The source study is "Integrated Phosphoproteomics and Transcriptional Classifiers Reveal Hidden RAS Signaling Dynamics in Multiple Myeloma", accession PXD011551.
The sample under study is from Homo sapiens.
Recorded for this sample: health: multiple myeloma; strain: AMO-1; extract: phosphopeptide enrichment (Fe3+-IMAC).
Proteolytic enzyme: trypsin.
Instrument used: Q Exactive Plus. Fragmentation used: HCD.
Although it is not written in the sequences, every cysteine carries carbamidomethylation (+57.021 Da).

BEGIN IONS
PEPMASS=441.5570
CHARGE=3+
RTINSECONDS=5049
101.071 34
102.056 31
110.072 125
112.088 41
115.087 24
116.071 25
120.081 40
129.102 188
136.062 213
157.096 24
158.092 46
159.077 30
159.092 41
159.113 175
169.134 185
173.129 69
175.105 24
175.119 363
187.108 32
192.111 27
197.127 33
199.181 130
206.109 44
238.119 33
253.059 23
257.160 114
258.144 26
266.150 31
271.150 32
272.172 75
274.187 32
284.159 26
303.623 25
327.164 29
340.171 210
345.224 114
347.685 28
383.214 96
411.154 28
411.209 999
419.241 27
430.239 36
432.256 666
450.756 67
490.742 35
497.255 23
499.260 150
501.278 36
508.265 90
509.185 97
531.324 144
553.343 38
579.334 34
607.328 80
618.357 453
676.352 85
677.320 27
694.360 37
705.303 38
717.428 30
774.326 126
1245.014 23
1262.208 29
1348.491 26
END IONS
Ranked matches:
* RNS[+79.9663]APVSVSAVR: very strong, 99%
Theoretical neutral mass: 1321.6504 Da | Explained intensity: 69% | Backbone bonds with an ion: 9 of 11 | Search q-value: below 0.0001 | Protein match: Rho GTPase-activating protein 31 (ARHGAP31, Q2M1Z3) | Organism: Homo sapiens | Precursor neutral mass: 1321.649 Da | Residues whose order the peaks leave open: R1-N2, S3-A4
What each peak is:
175.119,y1+
274.187,y2+
345.224,y3+
432.256,y4+
531.324,y5+
618.357,y6+
717.428,y7+
271.150,b2+
509.185,b4+
303.623,b5++
705.303,b6+
158.092,y1-NH3+
257.160,y2-NH3+
340.171,b3-H3PO4+
411.209,b4-H3PO4+
206.109,b4-H3PO4++
508.265,b5-H3PO4+
607.328,b6-H3PO4+
694.360,b7-H3PO4+
774.326,b7-H2O+
347.685,b7-H3PO4++
159.077,int SA
159.113,int VS-CO
169.134,int PV-CO
187.108,int VS
197.127,int PV
258.144,int VSA
266.150,int PVS-H2O
284.159,int PVS
112.088,imm. R-NH3